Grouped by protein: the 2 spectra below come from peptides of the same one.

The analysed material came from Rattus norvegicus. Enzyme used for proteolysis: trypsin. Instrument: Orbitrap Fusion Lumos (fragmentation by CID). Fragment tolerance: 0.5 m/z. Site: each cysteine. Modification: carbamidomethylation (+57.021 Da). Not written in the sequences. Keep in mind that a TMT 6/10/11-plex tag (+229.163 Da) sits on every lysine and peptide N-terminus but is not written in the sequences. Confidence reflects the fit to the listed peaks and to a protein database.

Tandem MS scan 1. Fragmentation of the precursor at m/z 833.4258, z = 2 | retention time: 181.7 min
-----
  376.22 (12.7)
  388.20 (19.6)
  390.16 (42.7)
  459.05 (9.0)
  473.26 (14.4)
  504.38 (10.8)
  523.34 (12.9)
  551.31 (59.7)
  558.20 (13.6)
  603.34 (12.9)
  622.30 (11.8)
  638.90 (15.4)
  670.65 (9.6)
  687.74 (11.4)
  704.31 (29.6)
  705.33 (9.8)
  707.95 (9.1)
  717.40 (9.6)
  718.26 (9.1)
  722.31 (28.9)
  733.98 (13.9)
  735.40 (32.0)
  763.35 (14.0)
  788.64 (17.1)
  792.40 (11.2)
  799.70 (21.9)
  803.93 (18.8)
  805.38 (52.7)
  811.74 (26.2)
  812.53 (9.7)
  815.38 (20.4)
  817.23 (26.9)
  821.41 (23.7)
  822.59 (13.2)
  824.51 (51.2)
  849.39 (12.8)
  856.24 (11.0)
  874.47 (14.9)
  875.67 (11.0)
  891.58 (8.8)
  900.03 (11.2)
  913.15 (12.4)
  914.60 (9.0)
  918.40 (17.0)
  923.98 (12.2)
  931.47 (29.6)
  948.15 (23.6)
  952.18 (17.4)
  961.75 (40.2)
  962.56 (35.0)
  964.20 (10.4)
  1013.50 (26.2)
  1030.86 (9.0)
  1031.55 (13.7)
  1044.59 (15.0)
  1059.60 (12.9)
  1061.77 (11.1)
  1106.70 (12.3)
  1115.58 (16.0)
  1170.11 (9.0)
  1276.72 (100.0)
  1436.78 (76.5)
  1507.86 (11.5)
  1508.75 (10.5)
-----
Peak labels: 388.20 (b2); 390.16 (y3); 523.34 (a3); 551.31 (b3); 622.30 (b4); 704.31 (y7); 705.33 (y7 M+1); 717.40 (b5-H2O); 735.40 (b5); 792.40 (b6); 824.51 (parent-H2O++); 849.39 (b7); 874.47 (y9); 931.47 (y10); 1044.59 (y11); 1106.70 (b10); 1115.58 (y12); 1276.72 (b12); 1436.78 (b13)
Call: SAYALGGLGSGICPN (99%)

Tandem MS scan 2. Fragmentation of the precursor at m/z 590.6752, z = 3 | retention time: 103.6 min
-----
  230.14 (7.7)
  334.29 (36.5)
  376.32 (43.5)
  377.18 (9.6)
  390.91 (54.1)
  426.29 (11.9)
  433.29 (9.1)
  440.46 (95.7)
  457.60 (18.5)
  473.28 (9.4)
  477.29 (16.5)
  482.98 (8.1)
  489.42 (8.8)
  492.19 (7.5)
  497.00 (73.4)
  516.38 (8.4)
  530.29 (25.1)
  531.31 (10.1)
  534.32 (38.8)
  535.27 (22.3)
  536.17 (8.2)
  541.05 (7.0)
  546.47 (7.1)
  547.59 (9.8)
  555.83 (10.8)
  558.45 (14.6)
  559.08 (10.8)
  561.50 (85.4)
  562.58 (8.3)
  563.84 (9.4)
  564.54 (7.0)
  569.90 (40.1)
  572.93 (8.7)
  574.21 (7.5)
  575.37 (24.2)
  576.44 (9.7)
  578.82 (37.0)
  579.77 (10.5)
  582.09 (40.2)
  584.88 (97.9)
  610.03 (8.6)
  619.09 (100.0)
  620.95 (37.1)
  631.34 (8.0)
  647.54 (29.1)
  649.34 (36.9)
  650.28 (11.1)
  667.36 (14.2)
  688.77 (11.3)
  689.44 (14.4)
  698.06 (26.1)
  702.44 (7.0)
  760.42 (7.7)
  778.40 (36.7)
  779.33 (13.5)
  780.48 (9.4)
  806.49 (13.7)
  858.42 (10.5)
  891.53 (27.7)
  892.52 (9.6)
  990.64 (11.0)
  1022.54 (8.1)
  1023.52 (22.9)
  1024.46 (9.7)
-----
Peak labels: 334.29 (b4++); 376.32 (y1); 377.18 (y1 M+1); 390.91 (b5++); 440.46 (b6++); 477.29 (y2); 497.00 (b7++); 530.29 (b3); 531.31 (b3 M+1); 534.32 (y3); 561.50 (b8++); 584.88 (parent-H2O+++); 610.03 (b9-H2O++); 619.09 (b9++); 620.95 (y9++); 631.34 (y4-H2O); 647.54 (b10++ or y10-H2O++); 649.34 (y4); 667.36 (b4); 698.06 (b11++ or y11-H2O++); 760.42 (y5-H2O); 778.40 (y5); 779.33 (y5 M+1); 891.53 (y6); 892.52 (y6 M+1); 990.64 (y7)
Call: QTAHIVLEDGTK (99%)

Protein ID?
Carbamoyl-phosphate synthase [ammonia], mitochondrial (Cps1, P07756).

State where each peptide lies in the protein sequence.
QTAHIVLEDGTK (44-55), SAYALGGLGSGICPN (588-602).

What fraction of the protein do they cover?
Residue count: 27 covered of 1500 total (2%).